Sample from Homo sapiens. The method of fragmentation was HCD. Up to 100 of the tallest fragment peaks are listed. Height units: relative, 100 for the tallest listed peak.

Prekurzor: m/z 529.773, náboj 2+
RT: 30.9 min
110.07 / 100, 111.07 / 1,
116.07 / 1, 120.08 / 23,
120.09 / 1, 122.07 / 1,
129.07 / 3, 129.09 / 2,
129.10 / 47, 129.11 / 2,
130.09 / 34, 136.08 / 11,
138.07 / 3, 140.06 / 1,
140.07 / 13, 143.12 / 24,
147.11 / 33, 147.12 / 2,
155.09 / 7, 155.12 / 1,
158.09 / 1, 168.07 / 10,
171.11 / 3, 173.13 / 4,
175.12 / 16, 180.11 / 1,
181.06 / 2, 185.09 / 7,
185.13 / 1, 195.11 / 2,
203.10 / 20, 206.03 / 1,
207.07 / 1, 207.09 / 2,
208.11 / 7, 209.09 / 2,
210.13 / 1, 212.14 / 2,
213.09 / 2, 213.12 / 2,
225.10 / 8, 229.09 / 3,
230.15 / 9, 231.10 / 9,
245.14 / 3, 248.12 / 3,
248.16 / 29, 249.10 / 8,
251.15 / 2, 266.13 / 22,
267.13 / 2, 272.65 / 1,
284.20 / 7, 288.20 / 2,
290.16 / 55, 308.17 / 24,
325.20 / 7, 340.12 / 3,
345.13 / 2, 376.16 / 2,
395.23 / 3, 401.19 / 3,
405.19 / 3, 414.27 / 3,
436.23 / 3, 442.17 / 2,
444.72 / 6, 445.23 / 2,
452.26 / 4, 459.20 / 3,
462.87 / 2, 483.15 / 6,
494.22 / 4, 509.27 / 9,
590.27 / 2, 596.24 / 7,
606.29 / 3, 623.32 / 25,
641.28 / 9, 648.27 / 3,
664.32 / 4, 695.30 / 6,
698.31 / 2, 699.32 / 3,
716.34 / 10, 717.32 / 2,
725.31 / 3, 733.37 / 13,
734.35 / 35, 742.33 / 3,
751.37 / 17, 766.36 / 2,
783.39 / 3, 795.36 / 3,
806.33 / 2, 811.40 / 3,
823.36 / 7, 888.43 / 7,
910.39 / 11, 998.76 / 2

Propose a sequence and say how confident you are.
GIHQNGGFTK
Match probability: 99%

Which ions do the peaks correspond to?
imm. H (110.07), imm. F (120.08), y_1-H2O (129.10), y_1-NH3 (130.09), a_2 (143.12), y_1 (147.11), b_2 (171.11), internal-NGG (229.09), y_2-H2O (230.15), y_2 (248.16), internal-IH (251.15), internal-HQ (266.13), b_5-NH3²⁺ (267.13), b_3-H2O (290.16), b_3 (308.17), internal-NGGF (376.16), y_3 (395.23), b_4 (436.23), y_8²⁺ (444.72), y_4 (452.26), y_5 (509.27), b_6-NH3 (590.27), y_6-NH3 (606.29), y_6 (623.32), b_7 (664.32), y_7-H2O (733.37), y_7-NH3 (734.35), y_7 (751.37), a_8 (783.39), b_8 (811.40), y_8 (888.43)

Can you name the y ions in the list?
y1, y2, y3, y4, y5, y6, y7 and y8.

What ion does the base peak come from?
At m/z 110.07 the ion is imm. H, which denotes the immonium ion of histidine.

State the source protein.
Protein wntless homolog (WLS, Q5T9L3), residues 223 to 232.